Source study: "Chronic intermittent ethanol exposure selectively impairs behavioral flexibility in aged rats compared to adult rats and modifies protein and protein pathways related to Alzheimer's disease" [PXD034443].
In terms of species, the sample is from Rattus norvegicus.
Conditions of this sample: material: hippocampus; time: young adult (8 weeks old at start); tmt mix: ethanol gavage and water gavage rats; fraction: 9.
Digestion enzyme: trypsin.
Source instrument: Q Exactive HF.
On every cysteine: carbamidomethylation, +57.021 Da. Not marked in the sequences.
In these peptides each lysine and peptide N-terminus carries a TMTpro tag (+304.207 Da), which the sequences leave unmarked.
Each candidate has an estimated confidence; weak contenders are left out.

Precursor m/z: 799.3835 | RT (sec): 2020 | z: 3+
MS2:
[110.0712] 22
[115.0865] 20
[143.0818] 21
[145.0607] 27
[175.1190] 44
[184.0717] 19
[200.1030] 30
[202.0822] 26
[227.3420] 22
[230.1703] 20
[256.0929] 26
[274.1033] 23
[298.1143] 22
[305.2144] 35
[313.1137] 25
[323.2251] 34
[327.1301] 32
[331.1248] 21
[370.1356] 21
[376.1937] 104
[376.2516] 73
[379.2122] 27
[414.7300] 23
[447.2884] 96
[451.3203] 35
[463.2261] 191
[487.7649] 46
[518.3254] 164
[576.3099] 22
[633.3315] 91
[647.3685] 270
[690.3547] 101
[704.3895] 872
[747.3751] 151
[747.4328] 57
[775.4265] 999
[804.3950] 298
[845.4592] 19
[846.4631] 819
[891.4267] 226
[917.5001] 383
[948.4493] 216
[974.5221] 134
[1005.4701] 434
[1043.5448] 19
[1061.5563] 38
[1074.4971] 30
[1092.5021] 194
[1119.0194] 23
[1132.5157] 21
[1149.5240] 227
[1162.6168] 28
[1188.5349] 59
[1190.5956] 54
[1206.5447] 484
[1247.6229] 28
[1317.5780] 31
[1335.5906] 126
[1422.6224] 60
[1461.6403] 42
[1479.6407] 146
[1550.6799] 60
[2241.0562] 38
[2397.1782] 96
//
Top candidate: AAAEGAAAGSEGGSGGSGGGGISGGSR
Estimated confidence: very high, 99%
Modified residues: only the fixed ones | Chemical formula: C87[13C]7H155N31[15N]2O40 | Monoisotopic mass: 2395.1285 Da | Precursor error: +0.1 ppm | Explained intensity: 93% | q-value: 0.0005 | Source protein: Proline rich 36 (Prr36, D3ZUH5) | Taxon: Rattus norvegicus | Peptide ends: one end was not made by the enzyme
Annotated peaks: 775.4265 b6, 704.3895 b5, 846.4631 b7, 1206.5447 y16, 1005.4701 y13, 917.5001 b8, 804.3950 y10, 647.3685 b4, 1149.5240 y15, 891.4267 y11, 948.4493 y12, 1092.5021 y14, 463.2261 y5, 518.3254 b3, 747.3751 y9, 1479.6407 y19, 974.5221 b9, 1335.5906 y17, 376.1937 y4, 690.3547 y8, 447.2884 b2, 633.3315 y7, 376.2516 b1, 1550.6799 y20, 1422.6224 y18, 1188.5349 y16-H2O, 747.4328 a6, 1190.5956 b11, 175.1190 y1, 1461.6403 y19-H2O, 1061.5563 b10, 305.2144 whole tag, 1317.5780 y17-H2O, 200.1030 internal GAA, 1074.4971 y14-H2O, 1247.6229 b12, 145.0607 internal GS, 256.0929 internal GSE-H2O, 202.0822 internal GGS, 274.1033 internal GSE, 576.3099 y6, 331.1248 internal GSEG, 143.0818 internal AA, 115.0865 internal AA-CO, 184.0717 internal GGS-H2O, 1043.5448 b10-H2O